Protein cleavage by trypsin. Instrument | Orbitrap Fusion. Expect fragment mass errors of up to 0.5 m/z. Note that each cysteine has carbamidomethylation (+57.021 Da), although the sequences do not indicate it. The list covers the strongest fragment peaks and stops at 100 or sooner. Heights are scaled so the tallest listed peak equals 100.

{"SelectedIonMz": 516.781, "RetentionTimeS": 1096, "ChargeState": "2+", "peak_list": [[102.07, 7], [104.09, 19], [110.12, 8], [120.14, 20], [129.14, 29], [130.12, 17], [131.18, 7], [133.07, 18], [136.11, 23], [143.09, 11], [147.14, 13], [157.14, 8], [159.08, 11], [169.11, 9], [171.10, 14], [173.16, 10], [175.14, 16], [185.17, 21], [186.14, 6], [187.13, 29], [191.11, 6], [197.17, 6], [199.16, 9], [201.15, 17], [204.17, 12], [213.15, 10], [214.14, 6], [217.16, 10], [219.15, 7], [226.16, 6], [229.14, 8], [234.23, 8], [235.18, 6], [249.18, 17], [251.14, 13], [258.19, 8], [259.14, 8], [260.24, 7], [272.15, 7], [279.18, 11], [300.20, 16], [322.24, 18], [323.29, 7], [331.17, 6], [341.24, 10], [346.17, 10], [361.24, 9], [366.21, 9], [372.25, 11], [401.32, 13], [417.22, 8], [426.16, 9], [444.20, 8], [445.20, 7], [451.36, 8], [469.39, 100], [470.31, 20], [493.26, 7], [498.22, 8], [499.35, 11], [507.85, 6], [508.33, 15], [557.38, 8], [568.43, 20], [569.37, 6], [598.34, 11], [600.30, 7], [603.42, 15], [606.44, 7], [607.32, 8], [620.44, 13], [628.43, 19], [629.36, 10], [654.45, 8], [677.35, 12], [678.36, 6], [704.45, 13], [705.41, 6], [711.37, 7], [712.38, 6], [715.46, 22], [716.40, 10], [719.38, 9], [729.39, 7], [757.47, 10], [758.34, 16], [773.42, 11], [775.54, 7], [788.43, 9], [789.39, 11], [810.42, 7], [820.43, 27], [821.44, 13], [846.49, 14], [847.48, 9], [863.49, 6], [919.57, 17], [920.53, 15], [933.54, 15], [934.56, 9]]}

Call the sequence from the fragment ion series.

The neutral mass of the precursor (m/z 516.781, 2+) is 1031.547 Da.

Starting from water plus a proton (19.018), the y series reads from the C-terminus:
y1 147.14: +128.12 = K/Q
y3 372.25: +225.11 = a gap, perhaps K/Q + P
y4 469.39: +97.14 = P
y5 568.43: +99.04 = V
y6 715.46: +147.03 = F
y7 846.49: +131.03 = M
y8 933.54: +87.05 = S
The gap from the last y ion to the whole peptide (MH+) is 99.01, which corresponds to V

The b series goes from the N-terminus, and its starting value is a proton (1.007):
b? 187.13: +186.12 = a gap, perhaps W, or A + D, or E + G, or S + V
b? 758.34: +571.21 = a stretch of undetermined residues
Delta mass, final b ion to full peptide (MH+ minus water): 256.20 = a mass that would fit K/Q + K/Q

Across the two ladders, b 758.34 to the complement of y 372.25: 97.03 = P
Across the two ladders, b 758.34 to the complement of y 147.14: 128.08 = K/Q

For the matched peptide, VSMFVPPQK, the calculated mass is 1031.547 Da. These steps cannot tell K from Q.

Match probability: 99%
Identified fragments: immonium M = 104.09; immonium F = 120.14; y1-H2O = 129.14; y1 = 147.14; a2 = 159.08; b2-H2O = 169.11; b2 = 187.13; y2-NH3 = 258.19; b3-H2O = 300.20; y3 = 372.25; y4 = 469.39; y4 isotope = 470.31; p-H2O²⁺ = 507.85; y5 = 568.43; y5 isotope = 569.37; y6 = 715.46; y6 isotope = 716.40; b7 = 758.34; y7 = 846.49; y7 isotope = 847.48; y8 = 933.54; y8 isotope = 934.56